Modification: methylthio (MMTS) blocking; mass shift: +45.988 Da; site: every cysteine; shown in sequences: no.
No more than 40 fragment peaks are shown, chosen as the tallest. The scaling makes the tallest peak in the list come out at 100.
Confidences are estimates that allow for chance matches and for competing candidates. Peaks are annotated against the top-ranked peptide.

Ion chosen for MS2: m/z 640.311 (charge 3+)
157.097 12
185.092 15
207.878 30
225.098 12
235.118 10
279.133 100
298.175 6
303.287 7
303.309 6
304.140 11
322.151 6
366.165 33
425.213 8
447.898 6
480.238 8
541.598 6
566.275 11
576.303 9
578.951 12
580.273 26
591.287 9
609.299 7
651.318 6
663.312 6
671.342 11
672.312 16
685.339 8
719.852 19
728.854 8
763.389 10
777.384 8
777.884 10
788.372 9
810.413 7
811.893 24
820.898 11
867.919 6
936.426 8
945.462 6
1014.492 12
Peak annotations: y2 = 279.133, y3 = 366.165, b15-H2O++ = 811.893, b12++ = 672.312, b2 = 185.092, HS internal = 225.098, a2 = 157.097, y15+++ = 578.951, b15++ = 820.898, b3-H2O = 304.140, PH internal = 235.118, b14++ M+1 = 777.884, y5 = 576.303, b6-H2O = 591.287, HSTV internal = 425.213, b14++ = 777.384, y7 = 810.413, b6 = 609.299, b3 = 322.151, y15++ = 867.919, b12-H2O++ = 663.312, TVP internal = 298.175
Sequence: SPHSTVPEHHPHPISPY, highly likely
PTMs: none; Intensity explained: 63%; Backbone bonds with an ion: 7 of 16; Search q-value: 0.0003; Protein: Nuclear receptor corepressor 2 (Ncor2, Q9WU42); Protein positions: 1565-1581; Residues whose order the peaks leave open: S1-P2, S4-V6, P7-H10, P11-H12, P13-I14, P16-Y17

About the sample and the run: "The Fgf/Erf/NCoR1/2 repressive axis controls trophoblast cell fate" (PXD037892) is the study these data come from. The material is from Mus musculus. Sample conditions: strain: TSGFP trophoblast stem cell line; material: trophoblast stem cells; genotype: Tbl1x-3xFlag overexpression; treatment: PD0325901; dose: 3 µM; extract: anti-FLAG co-immunoprecipitation of nuclear extract, on-bead digest; method: Q Exactive HF. Protease for the digest: trypsin. Acquired with HCD fragmentation.